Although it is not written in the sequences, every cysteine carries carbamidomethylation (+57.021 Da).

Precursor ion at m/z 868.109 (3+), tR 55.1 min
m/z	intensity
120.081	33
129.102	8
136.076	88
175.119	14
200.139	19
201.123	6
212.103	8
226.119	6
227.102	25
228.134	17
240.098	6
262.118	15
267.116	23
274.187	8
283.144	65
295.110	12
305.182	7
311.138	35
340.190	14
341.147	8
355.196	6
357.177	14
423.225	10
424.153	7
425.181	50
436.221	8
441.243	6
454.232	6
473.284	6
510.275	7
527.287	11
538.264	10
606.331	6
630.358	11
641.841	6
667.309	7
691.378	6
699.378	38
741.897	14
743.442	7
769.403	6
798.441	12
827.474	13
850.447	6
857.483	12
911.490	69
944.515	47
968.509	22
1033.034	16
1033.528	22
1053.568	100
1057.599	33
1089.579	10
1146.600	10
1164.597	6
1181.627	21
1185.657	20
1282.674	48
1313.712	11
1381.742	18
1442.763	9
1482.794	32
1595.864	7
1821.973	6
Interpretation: YFNLENPQ(+0.98)ITVTQPEKPELNAR
P(correct): 0.95
Other possibilities: -
Molecular formula: C116H180N30O38; Backbone bonds with an ion: 15 of 21; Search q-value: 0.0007; Neutral mass: 2601.305 Da; Order taken from the database: Y1-F2, P7-Q8, P14-E15, P17-E18, L19-A21
Ions assigned:
* 1053.57 = y_9
* 136.08 = immonium Y
* 911.49 = y_16(2+)
* 283.14 = a_2
* 425.18 = b_3
* 1282.67 = y_11
* 699.38 = y_6
* 311.14 = b_2
* 120.08 = immonium F
* 1482.79 = y_13
* 227.10 = internal PQ(+0.98)
* 968.51 = y_17(2+)
* 1033.53 = y_18(2+) isotope
* 1181.63 = y_10
* 200.14 = internal NL-CO
* 1381.74 = y_12
* 228.13 = internal NL
* 1033.03 = y_18(2+)
* 262.12 = internal FN
* 357.18 = internal NLE
* 175.12 = y_1
* 741.90 = y_13(2+)
* 827.47 = y_7
* 798.44 = y_14(2+)
* 527.29 = y_9(2+)
* 1146.60 = y_20(2+)
* 538.26 = b_4
* 1089.58 = y_19(2+)
* 212.10 = internal NP
* 341.15 = internal ENP
* 1595.86 = y_14
* 667.31 = b_5
* 691.38 = y_12(2+)
* 473.28 = y_4
* 1821.97 = y_16
* 641.84 = y_11(2+)
* 226.12 = internal QP
* 1164.60 = y_10-NH3
* 355.20 = internal PEK
* 454.23 = internal LENP
* 201.12 = internal TV

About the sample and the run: Experimental condition: organism: Metallosphaera javensis; material: whole cells; treatment: none (host monoculture). The peptides come from proteins digested with trypsin. Spectra from Orbitrap Exploris 480, fragmentation method HCD.